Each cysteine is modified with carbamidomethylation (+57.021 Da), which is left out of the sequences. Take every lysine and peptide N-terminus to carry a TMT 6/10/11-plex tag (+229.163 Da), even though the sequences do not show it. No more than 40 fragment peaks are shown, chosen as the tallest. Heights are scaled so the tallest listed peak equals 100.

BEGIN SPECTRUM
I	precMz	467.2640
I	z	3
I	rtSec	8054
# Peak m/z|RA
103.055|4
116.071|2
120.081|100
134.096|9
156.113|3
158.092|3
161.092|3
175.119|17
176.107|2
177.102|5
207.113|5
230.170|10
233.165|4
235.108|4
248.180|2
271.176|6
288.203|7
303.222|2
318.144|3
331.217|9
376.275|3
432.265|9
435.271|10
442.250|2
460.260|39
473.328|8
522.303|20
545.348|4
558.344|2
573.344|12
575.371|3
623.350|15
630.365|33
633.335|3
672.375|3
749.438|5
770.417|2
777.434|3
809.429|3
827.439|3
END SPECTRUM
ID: TELGFTSFIR
Conf.: 99%
Not ruled out: n/a
Modified residues: only the fixed ones | Molecular formula: C62[13C]4H103N14[15N]O18 | Theoretical neutral mass: 1398.7710 Da | Intensity explained: 84% | From protein: Protein disulfide-isomerase A5 (Pdia5, Q921X9) | Location: 491-500
Matched peaks: 120.081 is immonium F, 460.260 is b2, 630.365 is b4, 522.303 is y4, 175.119 is y1, 623.350 is y5, 573.344 is b3, 230.170 is tag ion, 435.271 is y3, 331.217 is b1, 432.265 is a2, 288.203 is y2, 271.176 is y2-NH3, 207.113 is internal-SF-CO, 749.438 is a5, 545.348 is a3, 235.108 is internal-SF, 827.439 is y7, 158.092 is y1-NH3, 777.434 is b5, 809.429 is y7-H2O, 303.222 is a1, 770.417 is y6, 442.250 is b2-H2O

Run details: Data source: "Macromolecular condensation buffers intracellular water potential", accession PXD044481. The sample analysed here came from Mus musculus. Recorded for this sample: material: primary lung fibroblasts; tmt channels: control, hypoosmotic, hyperosmotic, low temperature, high temperature (duplicates) mixed in one run. enzyme=trypsin. Instrument: Q Exactive; fragmentation: HCD.